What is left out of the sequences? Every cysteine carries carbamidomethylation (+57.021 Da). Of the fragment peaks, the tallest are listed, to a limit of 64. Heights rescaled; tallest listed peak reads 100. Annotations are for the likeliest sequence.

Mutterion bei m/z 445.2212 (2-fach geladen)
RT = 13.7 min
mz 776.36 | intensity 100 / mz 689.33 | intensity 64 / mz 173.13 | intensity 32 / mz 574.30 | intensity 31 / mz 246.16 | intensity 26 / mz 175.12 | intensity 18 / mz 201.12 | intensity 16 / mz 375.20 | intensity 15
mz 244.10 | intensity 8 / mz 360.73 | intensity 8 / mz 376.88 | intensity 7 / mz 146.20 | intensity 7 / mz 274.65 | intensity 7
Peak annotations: y1 = 175.12, y2 = 246.16, y3 = 375.20, y5 = 574.30, y6 = 689.33, y7 = 776.36, b2 = 201.12, a2 = 173.13, internal DQ = 244.10
Hits:
- LSDQAEAR (confidence 99%)
Formula: C35H60N12O15
Monoisotopic mass: 888.4301 Da
Error: -2.5 ppm
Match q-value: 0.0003
From protein: Ribosomal protein L19 (LOC113496638, A0A7E5VTX2)
Location: 155-162
Organism: Trichoplusia ni
Precursor neutral mass: 888.428 Da
Stretches of unproven order: Q4-A5

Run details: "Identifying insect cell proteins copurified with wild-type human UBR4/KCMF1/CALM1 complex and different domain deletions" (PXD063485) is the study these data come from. The sample derives from Trichoplusia ni. The sample: strain: High Five cells; material: purified recombinant human UBR4/KCMF1/CALM1 complex with copurified insect proteins; extract: HisTrap affinity and size-exclusion purification. The digest was prepared with trypsin. Acquired on Orbitrap Exploris 480 with HCD.